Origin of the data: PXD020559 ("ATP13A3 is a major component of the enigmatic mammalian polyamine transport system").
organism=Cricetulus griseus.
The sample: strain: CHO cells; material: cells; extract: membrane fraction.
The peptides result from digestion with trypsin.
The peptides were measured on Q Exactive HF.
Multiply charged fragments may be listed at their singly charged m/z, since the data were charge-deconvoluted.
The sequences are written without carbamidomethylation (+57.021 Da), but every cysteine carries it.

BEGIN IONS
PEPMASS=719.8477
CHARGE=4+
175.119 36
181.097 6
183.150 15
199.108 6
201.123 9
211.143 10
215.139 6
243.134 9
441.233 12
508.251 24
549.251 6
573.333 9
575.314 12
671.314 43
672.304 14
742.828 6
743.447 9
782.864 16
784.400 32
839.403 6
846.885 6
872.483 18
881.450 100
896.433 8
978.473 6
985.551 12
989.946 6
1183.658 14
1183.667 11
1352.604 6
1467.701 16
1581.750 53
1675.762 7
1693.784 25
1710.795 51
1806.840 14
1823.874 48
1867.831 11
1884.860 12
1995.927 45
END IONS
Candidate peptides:
* GDLENAFLNLVQCIQNKPLYFADR + a calcium ion in place of two protons (+37.947 Da) (site open) | tentative, 40%
Precursor neutral mass: 2875.362 Da
Matched peaks:
mz,ion
175.119,y1+
181.097,y3++
183.150,int(PL-CO)
211.143,int(PL)
441.233,y7++
508.251,y4+
671.314,y5+
784.400,y6+
881.450,y7+
989.946,b17-NH3++
1352.604,b12+
1867.831,b16+
1995.927,b17+